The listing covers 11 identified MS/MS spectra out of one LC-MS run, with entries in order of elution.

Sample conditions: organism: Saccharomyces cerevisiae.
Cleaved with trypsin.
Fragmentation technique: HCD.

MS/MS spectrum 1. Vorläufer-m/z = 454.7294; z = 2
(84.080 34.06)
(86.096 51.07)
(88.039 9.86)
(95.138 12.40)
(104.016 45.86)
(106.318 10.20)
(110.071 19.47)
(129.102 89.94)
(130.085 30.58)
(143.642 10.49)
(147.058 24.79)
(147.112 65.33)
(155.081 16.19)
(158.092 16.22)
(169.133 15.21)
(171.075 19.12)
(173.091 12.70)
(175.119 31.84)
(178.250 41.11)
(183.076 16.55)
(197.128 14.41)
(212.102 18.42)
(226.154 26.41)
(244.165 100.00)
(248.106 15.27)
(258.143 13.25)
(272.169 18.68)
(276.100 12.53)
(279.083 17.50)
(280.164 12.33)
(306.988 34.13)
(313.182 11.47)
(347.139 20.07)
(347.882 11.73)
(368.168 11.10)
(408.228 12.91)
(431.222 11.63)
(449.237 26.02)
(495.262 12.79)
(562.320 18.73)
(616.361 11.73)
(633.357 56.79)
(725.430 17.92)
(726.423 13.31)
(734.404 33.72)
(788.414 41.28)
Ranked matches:
#1 C[+71.0371]TAIGSGTK - probable
Fragment ions:
  84.080 imm. K-NH3
  86.096 imm. L/I
  129.102 y1-H2O
  130.085 y1-NH3
  147.058 a1
  147.112 y1
  248.106 a2
  258.143 int(IGS)
  276.100 b2
  347.139 b3
  431.222 y5-H2O
  449.237 y5
  562.320 y6
  633.357 y7
  734.404 y8

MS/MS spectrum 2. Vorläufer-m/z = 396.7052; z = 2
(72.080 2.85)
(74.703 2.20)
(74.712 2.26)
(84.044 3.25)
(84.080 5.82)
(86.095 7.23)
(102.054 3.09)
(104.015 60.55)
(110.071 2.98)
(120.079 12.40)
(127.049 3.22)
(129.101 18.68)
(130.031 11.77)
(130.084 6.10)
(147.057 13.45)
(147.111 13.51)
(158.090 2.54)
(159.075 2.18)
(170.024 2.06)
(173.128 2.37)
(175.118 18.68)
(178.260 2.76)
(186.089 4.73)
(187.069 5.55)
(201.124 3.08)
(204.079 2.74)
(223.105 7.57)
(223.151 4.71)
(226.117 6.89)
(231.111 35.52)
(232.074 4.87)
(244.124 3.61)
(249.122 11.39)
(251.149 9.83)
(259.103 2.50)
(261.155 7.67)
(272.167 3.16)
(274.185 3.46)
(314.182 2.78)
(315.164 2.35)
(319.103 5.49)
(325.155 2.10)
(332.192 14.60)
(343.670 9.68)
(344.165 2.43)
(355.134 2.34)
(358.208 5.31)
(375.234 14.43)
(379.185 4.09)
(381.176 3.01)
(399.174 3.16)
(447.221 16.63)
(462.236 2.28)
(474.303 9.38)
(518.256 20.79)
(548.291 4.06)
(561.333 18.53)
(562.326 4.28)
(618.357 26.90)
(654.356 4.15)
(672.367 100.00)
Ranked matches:
#1 C[+71.0371]GSVTVR - probable
Fragment ions:
  72.080 imm. V
  147.057 a1
  158.090 y1-NH3
  175.118 y1
  204.079 a2
  232.074 b2
  272.167 y5-H2O(2+)
  274.185 y2
  319.103 b3
  358.208 y3-NH3
  375.234 y3
  474.303 y4
  561.333 y5
  618.357 y6

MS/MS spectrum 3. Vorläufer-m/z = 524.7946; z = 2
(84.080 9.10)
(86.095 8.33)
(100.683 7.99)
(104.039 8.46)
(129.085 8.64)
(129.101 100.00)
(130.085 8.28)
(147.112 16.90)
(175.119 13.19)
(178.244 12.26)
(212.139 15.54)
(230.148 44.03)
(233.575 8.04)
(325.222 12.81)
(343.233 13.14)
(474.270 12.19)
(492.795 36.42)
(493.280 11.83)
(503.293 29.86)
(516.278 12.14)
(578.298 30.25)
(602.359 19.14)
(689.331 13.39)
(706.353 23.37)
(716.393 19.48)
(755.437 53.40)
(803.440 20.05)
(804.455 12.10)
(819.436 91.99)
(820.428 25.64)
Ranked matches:
#1 TKLQGM(ox)LNK - probable
Share of listed intensity explained: 72% | Cleavages seen: 5 of 8
Fragment ions:
  84.080 imm. K-NH3
  86.095 imm. L/I
  129.101 y1-H2O
  130.085 y1-NH3
  147.112 y1
  212.139 b2-H2O
  230.148 b2
  325.222 b3-H2O
  343.233 b3
  474.270 y8(2+)
  492.795 precursor-CH4SO(2+)
  516.278 precursor-NH3(2+)
  578.298 y5
  689.331 y6-NH3
  706.353 y6
  755.437 y7-CH4SO
  819.436 y7

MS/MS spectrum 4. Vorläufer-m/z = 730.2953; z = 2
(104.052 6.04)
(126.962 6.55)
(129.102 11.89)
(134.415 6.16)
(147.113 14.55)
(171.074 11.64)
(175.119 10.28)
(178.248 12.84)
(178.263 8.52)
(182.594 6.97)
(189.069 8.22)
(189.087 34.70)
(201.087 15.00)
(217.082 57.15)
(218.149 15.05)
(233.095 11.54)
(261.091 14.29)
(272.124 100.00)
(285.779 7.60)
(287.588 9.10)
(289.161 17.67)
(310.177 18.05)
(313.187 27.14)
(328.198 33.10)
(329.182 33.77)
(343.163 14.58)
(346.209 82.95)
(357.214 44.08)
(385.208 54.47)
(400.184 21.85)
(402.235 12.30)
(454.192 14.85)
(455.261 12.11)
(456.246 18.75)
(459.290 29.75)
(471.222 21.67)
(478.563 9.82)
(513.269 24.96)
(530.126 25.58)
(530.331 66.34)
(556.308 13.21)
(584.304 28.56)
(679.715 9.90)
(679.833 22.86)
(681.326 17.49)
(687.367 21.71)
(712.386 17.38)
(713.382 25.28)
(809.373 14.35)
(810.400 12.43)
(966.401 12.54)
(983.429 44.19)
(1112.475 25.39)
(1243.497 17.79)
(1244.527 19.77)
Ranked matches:
#1 SEMEC[+71.0371]QNQEYK - probable
Fragment ions:
  104.052 imm. M
  129.102 y1-H2O
  147.113 y1
  189.087 a2
  217.082 b2
  310.177 y2
  681.326 y5
  809.373 y6
  966.401 y7-NH3
  983.429 y7
  1112.475 y8
  1243.497 y9

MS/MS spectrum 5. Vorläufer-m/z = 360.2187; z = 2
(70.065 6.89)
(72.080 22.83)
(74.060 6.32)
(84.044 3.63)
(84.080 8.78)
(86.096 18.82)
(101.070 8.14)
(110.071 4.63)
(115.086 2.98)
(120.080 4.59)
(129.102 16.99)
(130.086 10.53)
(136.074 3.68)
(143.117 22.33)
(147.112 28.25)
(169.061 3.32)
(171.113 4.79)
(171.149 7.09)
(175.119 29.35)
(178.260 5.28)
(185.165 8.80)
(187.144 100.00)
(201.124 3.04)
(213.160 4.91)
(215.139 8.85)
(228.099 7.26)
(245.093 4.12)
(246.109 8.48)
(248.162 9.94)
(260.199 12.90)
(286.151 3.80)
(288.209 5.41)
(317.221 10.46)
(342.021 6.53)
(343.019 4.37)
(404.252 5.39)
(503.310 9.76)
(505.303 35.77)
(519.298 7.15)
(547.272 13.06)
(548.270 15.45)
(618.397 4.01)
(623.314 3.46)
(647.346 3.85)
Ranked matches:
#1 TITSGLK - probable
Share of listed intensity explained: 60% | Cleavages seen: 6 of 6 | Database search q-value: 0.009
Fragment ions:
  74.060 a1
  84.080 imm. K-NH3
  86.096 imm. L/I
  129.102 y1-H2O
  130.086 y1-NH3
  143.117 int(GL-CO)
  147.112 y1
  171.113 int(GL)
  187.144 a2
  215.139 b2
  228.099 int(TSG-H2O)
  246.109 int(TSG)
  260.199 y2
  317.221 y3
  404.252 y4
  505.303 y5
  618.397 y6

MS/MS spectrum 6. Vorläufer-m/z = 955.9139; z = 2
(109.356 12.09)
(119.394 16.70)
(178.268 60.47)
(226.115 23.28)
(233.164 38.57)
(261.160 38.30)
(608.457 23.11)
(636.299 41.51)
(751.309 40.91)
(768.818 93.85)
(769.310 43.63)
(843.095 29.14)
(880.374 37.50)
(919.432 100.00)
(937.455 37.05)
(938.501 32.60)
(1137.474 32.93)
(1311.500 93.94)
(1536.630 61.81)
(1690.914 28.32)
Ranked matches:
#1 FINPQC[+71.0371]QEEDC[+71.0371]C[+71.0371]IR - probable
Fragment ions:
  233.164 a2
  261.160 b2
  636.299 y4
  751.309 y5
  768.818 y11(2+)
  880.374 y6
  1137.474 y8
  1311.500 y9
  1536.630 y11

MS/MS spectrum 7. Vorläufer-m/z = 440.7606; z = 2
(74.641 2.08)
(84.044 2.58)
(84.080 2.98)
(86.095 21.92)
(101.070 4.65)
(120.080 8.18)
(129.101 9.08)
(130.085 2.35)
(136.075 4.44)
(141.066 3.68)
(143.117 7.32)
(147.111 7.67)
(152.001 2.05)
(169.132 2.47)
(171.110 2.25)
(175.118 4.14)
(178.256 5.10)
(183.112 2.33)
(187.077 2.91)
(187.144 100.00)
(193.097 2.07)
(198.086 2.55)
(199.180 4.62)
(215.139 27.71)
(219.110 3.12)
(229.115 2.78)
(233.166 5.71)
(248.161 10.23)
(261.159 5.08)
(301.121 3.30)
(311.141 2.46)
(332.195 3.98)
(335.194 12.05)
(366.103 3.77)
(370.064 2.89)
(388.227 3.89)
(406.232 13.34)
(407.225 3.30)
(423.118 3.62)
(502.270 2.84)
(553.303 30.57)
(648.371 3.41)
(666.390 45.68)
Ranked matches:
#1 TLIFASTK - secure
Share of listed intensity explained: 78% | Cleavages seen: 6 of 7 | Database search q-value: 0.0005
Fragment ions:
  84.080 imm. K-NH3
  86.095 imm. L/I
  120.080 imm. F
  129.101 y1-H2O
  130.085 y1-NH3
  147.111 y1
  187.144 a2
  215.139 b2
  233.166 int(IF-CO)
  248.161 y2
  261.159 int(IF)
  332.195 int(IFA)
  335.194 y3
  406.232 y4
  553.303 y5
  648.371 y6-H2O
  666.390 y6

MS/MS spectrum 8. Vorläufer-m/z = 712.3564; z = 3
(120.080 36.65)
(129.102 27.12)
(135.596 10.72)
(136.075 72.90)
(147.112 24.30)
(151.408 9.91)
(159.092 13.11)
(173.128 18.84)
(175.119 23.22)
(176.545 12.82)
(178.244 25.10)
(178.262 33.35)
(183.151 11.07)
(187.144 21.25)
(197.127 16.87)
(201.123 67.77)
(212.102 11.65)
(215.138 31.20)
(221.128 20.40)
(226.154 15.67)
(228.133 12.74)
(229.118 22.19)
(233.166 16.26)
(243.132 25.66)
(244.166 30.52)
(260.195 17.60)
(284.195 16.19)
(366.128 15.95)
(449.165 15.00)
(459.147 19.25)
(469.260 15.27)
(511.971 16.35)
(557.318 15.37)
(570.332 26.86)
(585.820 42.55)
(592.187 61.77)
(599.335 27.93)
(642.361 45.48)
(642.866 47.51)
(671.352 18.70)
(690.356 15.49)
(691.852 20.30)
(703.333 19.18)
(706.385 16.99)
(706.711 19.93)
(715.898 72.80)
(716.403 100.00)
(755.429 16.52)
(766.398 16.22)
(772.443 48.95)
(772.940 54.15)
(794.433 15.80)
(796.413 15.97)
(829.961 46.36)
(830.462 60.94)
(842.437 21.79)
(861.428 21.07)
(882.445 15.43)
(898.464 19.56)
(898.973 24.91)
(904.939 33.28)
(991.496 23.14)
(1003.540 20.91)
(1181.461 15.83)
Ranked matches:
#1 (pyro)-QDSYDLFLGGFRPHTASIK - probable
Share of listed intensity explained: 51% | Cleavages seen: 8 of 18 | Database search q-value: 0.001
Fragment ions:
  120.080 imm. F
  129.102 y1-H2O
  136.075 imm. Y
  147.112 y1
  201.123 y4-NH3(2+)
  228.133 int(LGG)
  260.195 y2
  366.128 int(DSY)
  459.147 b4-H2O
  557.318 y10(2+)
  585.820 y11(2+)
  592.187 b5
  642.361 y12(2+)
  642.866 y12(2+) iso1
  715.898 y13(2+)
  716.403 y13(2+) iso1
  772.443 y14(2+)
  772.940 y14(2+) iso1
  829.961 y15(2+)
  830.462 y15(2+) iso1

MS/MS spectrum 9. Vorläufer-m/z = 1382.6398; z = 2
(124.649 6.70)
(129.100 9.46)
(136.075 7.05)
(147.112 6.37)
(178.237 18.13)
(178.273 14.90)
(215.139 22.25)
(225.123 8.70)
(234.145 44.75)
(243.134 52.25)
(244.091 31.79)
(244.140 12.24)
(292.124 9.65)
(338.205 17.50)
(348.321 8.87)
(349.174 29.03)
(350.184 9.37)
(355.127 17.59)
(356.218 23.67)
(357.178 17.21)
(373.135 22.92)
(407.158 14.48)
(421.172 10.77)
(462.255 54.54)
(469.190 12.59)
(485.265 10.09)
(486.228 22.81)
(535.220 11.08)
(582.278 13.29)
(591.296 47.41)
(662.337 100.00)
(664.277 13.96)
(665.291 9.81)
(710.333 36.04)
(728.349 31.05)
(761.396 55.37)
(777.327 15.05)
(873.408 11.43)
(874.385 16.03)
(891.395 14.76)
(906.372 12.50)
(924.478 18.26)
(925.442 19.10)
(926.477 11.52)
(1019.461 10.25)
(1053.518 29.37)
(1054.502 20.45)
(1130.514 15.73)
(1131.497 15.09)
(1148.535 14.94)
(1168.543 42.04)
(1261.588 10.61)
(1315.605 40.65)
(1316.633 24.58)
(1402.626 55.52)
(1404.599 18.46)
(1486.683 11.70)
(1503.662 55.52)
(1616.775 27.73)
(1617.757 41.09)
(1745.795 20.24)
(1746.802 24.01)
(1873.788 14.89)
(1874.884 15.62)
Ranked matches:
#1 EILENEYQELTSFDEYVAELDSK - secure
Share of listed intensity explained: 75% | Cleavages seen: 20 of 22 | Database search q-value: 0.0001
Fragment ions:
  136.075 imm. Y
  147.112 y1
  215.139 a2
  225.123 b2-H2O
  234.145 y2
  243.134 b2
  244.091 int(EN)
  338.205 b3-H2O
  349.174 y3
  355.127 int(ENE-H2O)
  356.218 b3
  357.178 int(LEN)
  373.135 int(ENE)
  407.158 int(NEY)
  421.172 int(EYQ)
  462.255 y4
  485.265 b4
  582.278 b5-NH3
  591.296 y5
  662.337 y6
  710.333 b6-H2O
  728.349 b6
  761.396 y7
  873.408 y15(2+)
  874.385 b7-NH3
  891.395 b7
  924.478 y8
  1019.461 b8
  1053.518 y9
  1130.514 b9-H2O
  1131.497 b9-NH3
  1168.543 y10
  1261.588 b10
  1315.605 y11
  1402.626 y12
  1486.683 y13-NH3
  1503.662 y13
  1616.775 y14
  1745.795 y15
  1746.802 y15 iso1

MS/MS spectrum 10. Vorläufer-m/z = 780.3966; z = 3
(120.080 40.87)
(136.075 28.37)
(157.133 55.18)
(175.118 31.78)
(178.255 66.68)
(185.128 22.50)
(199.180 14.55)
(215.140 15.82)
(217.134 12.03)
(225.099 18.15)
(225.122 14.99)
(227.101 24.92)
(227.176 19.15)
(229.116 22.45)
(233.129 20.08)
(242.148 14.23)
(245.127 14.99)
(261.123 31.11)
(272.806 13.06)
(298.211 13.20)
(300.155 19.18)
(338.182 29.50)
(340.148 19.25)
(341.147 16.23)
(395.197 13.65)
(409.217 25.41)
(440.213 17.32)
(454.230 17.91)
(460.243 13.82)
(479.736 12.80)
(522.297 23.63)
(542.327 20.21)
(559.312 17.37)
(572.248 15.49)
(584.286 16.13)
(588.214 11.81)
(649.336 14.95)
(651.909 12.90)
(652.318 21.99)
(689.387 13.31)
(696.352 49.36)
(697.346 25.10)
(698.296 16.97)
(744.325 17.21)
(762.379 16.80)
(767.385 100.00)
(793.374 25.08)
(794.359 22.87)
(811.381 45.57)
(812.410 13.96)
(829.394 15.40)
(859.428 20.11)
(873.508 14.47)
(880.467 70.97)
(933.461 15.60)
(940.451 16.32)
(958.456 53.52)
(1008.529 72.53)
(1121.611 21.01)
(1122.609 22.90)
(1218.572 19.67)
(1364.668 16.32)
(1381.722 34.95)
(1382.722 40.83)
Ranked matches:
#1 ELDPENIFPYIQLAC[+71.0371]LAYR - probable
Fragment ions:
  120.080 imm. F
  136.075 imm. Y
  157.133 int(LA-CO)
  175.118 y1
  185.128 int(LA)
  215.140 a2
  217.134 int(FP-CO)
  225.122 b2-H2O
  227.101 int(PE)
  229.116 int(LD)
  233.129 int(PY-CO)
  242.148 int(IQ)
  245.127 int(FP)
  261.123 int(PY)
  338.182 y2
  340.148 b3-H2O
  341.147 int(PEN)
  409.217 y3
  454.230 int(PENI)
  522.297 y4
  696.352 y5
  698.296 b6
  767.385 y6
  793.374 b7-H2O
  794.359 b7-NH3
  811.381 b7
  880.467 y7
  940.451 b8-H2O
  958.456 b8
  1008.529 y8
  1121.611 y9
  1122.609 y9 iso1
  1218.572 b10
  1381.722 y11
  1382.722 y11 iso1

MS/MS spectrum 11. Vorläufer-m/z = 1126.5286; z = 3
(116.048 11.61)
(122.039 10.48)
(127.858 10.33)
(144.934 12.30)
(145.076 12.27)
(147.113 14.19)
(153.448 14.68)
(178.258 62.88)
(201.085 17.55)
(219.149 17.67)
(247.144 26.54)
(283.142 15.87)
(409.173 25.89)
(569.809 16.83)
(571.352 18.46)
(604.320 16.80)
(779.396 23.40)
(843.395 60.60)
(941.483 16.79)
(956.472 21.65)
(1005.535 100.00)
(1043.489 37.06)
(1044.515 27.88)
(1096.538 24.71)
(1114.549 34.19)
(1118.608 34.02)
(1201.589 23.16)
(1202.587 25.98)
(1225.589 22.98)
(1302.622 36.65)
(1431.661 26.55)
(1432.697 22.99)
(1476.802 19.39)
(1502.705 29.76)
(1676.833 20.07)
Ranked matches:
#1 ASAFSALTTM(ox)VEYATDTVAETSASISTFVM(ox)DK - probable
Share of listed intensity explained: 45% | Cleavages seen: 12 of 31 | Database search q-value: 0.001
Fragment ions:
  147.113 y1
  409.173 y3
  779.396 y7-CH4SO
  843.395 y7
  956.472 y8
  1043.489 y9
  1096.538 b11
  1114.549 y10
  1201.589 y11
  1202.587 y11 iso1
  1225.589 b12
  1302.622 y12
  1431.661 y13
  1502.705 y14